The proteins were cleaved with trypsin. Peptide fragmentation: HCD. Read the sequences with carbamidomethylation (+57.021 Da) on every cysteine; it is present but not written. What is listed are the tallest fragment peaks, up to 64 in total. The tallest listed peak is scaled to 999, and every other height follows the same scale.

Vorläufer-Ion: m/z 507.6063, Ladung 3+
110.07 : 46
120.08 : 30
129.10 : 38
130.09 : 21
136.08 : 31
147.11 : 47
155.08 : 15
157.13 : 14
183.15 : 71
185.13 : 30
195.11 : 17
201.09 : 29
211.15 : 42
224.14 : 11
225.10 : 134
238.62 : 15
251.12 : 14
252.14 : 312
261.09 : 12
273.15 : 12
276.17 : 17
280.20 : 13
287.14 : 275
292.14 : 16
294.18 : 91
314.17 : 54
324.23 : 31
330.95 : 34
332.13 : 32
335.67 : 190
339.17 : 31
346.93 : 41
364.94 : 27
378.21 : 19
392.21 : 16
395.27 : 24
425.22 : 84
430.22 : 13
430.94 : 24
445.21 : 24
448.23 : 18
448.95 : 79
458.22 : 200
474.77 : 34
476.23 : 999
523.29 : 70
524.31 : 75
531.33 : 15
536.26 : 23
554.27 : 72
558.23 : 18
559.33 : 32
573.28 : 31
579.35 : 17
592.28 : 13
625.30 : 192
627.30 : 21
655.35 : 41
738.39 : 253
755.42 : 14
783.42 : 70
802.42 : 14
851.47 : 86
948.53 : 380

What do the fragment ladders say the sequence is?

Converting the precursor at m/z 507.6063 (3+) to neutral mass gives 1519.797 Da.

The y ions, taken from the C-terminus, build up from water plus a proton (19.018):
y1 147.11: +128.09 = K
y2 294.18: +147.07 = F
y3 425.22: +131.04 = M
y4 554.27: +129.05 = E
y5 625.30: +71.03 = A
y6 738.39: +113.09 = L/I
y7 851.47: +113.08 = L/I
y8 948.53: +97.06 = P
MH+ exceeds the last y ion by 572.27, corresponding to a gap (residues unknown)

Starting from a proton (1.007), the b series reads from the N-terminus:
b2 225.10: +224.09 = maybe H + S; order not shown
b? 476.23: +251.13 = a gap (residues unknown)
b? 573.28: +97.05 = P
b? 783.42: +210.14 = maybe L/I + P; order not shown

So far the sequence reads <gap 224.09><gap 251.13>PPLLAEMFK, with masses in place of the unread parts. Leu and Ile weigh the same, so both are written L.

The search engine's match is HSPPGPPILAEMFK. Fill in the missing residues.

HS weighs 224.091, for the gap of 224.09.
PPG weighs 251.127, for the gap of 251.13.
Whole peptide: calculated 1519.786 Da, measured 1519.797.

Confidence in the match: 99%
Peak annotations: 110.07 H immonium | 120.08 F immonium | 129.10 y1-H2O | 130.09 y1-NH3 | 147.11 y1 | 155.08 internal PG | 157.13 internal LA-CO | 183.15 internal PI-CO | 185.13 internal LA | 195.11 internal PP | 201.09 internal AE | 211.15 internal PI | 225.10 b2 | 238.62 b5^2 | 252.14 internal PPG | 261.09 internal EM | 276.17 y2-H2O | 287.14 b6^2 | 294.18 y2 | 314.17 internal LAE | 324.23 internal PIL | 332.13 internal AEM | 335.67 b7^2 | 339.17 internal SPPG | 392.21 b8^2 | 395.27 internal PILA | 425.22 y3 | 445.21 internal LAEM | 448.23 a5 | 458.22 b5-H2O | 474.77 y8^2 | 476.23 b5 | 523.29 y9^2 | 524.31 internal PILAE | 536.26 y4-H2O | 554.27 y4 | 559.33 internal PPGPPI | 573.28 b6 | 625.30 y5 | 655.35 internal PILAEM | 738.39 y6 | 755.42 a8 | 783.42 b8 | 851.47 y7 | 948.53 y8